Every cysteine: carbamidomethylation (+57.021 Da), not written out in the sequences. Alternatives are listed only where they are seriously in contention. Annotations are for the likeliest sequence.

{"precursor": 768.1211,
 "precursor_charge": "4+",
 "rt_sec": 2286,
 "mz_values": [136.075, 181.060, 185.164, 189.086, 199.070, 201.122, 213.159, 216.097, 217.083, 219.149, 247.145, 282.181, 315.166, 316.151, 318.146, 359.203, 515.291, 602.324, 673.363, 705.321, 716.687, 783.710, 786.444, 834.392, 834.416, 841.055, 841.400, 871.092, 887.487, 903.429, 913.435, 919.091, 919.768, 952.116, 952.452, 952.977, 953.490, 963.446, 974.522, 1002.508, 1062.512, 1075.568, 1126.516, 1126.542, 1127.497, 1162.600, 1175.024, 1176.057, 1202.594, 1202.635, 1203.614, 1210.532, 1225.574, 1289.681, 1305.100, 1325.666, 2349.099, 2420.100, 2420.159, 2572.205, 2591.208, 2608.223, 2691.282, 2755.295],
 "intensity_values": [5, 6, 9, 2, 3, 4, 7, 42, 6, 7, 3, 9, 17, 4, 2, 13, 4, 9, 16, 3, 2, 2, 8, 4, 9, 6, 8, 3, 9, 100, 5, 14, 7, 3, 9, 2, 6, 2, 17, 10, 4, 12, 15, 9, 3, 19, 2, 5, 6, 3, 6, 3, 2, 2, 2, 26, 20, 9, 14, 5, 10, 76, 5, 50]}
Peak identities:
y7	834.416
y8 +E	963.446
y9 +Y	1126.516
y10 +V	1225.574
y16++	952.977
y20	2349.099
y20+++	783.710
y21 +A	2420.159
y22+++ +T	841.055
y23 +S	2608.223
y24 +F	2755.295
y24+++	919.091
y25+++ +V	952.116
b2 +SQ	216.097
b3 +V	315.166
y9-CH4SO	1062.512
y23-NH3	2591.208
y24-CH4SO	2691.282
b2-NH3	199.070
internal-ST	189.086
internal-TV	201.122
internal-VF-CO	219.149
internal-VF	247.145
imm Y	136.075
y25+++ 13C	952.452
Peptide: SQVFSTASDNQHTVTIQVYEGERPM[Oxidation]TK - 0.90
Mods: oxidation on M25
Calculated monoisotopic mass: 3068.4509 Da
Matched intensity: 46%
Bond coverage: 11 of 26
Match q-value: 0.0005
Residues the ladder does not order: S1-Q2, S8-Q11, H12-Q17, G21-K27

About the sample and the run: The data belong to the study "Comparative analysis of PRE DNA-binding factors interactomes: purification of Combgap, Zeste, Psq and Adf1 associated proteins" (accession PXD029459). Taxonomy: Drosophila melanogaster. Sample details: strain: S2 cells; material: nuclear extract; extract: immunoprecipitation eluate. Protein cleavage by trypsin. The measurements were made on Orbitrap Fusion Lumos.